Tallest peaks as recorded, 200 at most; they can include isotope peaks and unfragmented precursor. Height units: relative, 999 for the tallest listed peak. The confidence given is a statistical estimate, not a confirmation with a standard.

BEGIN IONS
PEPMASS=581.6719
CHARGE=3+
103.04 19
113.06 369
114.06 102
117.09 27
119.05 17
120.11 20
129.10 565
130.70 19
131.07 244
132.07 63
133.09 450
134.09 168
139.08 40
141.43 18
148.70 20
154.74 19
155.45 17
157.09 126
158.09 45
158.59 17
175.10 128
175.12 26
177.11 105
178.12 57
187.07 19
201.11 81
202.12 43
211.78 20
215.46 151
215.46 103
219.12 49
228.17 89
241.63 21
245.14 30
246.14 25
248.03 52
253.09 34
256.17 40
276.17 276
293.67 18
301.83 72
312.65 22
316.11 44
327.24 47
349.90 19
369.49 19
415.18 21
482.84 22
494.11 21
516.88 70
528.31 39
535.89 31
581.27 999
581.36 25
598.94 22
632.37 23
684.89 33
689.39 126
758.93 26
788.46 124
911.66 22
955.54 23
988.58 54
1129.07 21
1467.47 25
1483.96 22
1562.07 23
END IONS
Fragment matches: 175.12 y1, 276.17 y2, 632.37 y5, 689.39 y6, 788.46 y7, 988.58 y9, 228.17 b2, 327.24 b3, 955.54 b9
ID: VKVGEEISIVGIKDTR
Confidence: 99%
Other contenders: none close
Chemical formula: C76H135N21O25
Share of listed intensity explained: 14%
Cleavages seen: 8 of 15
Residues the ladder does not order: V1-K2, G4-I7, S8-I9, I12-D14

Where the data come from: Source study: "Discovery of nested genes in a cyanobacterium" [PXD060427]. Sample source (organism): Synechocystis sp. PCC 6803. Conditions of this sample: strain: PCC 6803 wild type; material: cells; genotype: wild type carrying rhamnose-inducible FLAG-tagged protein plasmid; medium: CD medium, high-density cultivation; time: 24 h after rhamnose induction; extract: anti-FLAG co-immunoprecipitation eluate. The digestion used trypsin. Instrument of acquisition: Q Exactive HF. Peaks come from MaxQuant's processed lists, in which most multiply charged fragments are given as 1+.